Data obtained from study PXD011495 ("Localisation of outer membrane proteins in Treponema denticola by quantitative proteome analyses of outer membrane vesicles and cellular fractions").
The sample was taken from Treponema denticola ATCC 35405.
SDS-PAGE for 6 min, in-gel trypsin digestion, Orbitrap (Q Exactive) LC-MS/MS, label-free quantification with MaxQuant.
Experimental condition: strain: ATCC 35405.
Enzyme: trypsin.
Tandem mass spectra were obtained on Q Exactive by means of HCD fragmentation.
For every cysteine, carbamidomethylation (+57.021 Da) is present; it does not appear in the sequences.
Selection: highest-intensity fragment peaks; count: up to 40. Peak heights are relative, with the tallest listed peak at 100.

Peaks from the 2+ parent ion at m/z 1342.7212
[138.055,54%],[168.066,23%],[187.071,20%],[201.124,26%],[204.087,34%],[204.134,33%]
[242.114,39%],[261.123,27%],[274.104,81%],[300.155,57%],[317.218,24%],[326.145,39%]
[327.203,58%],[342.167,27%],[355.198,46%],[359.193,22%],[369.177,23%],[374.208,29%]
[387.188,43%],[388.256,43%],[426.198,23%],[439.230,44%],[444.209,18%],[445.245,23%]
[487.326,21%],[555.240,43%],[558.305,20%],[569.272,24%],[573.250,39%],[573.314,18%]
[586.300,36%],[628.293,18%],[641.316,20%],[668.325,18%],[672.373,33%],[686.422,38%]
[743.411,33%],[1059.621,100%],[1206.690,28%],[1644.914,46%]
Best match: SADIGELPSGIPNNLFPYIAQVALGK [90%]
PTMs: none
Calculated monoisotopic mass: 2683.4221 Da
Mass error: +2.1 ppm
Intensity explained: 74%
Cleavages seen: 12 of 25
Source protein: UDP-glucose 4-epimerase (galE, Q73LV9)
Residues: 187-212
Precursor neutral mass: 2683.428 Da
Residues whose order the peaks leave open: S1-D3, L7-I11, P12-L15, P17-I19, A20-Q21, G25-K26
Annotation:
[138.055,54%] [unknown],[168.066,23%] [unknown],[187.071,20%] [internal AD],[201.124,26%] [unknown],[204.087,34%] [unknown],[204.134,33%] [y2]
[242.114,39%] [internal PSG],[261.123,27%] [internal PY],[274.104,81%] [b3],[300.155,57%] [internal ADI],[317.218,24%] [y3],[326.145,39%] [internal PNN]
[327.203,58%] [unknown],[342.167,27%] [unknown],[355.198,46%] [internal LPSG],[359.193,22%] [a4],[369.177,23%] [b4-H2O],[374.208,29%] [internal PYI]
[387.188,43%] [b4],[388.256,43%] [y4],[426.198,23%] [b5-H2O],[439.230,44%] [internal IPNN],[444.209,18%] [b5],[445.245,23%] [internal PYIA]
[487.326,21%] [y5],[555.240,43%] [b6-H2O],[558.305,20%] [unknown],[569.272,24%] [unknown],[573.250,39%] [b6],[573.314,18%] [unknown]
[586.300,36%] [internal PNNLF],[628.293,18%] [unknown],[641.316,20%] [unknown],[668.325,18%] [b7-H2O],[672.373,33%] [internal PYIAQV],[686.422,38%] [y7]
[743.411,33%] [unknown],[1059.621,100%] [y10],[1206.690,28%] [y11],[1644.914,46%] [y15]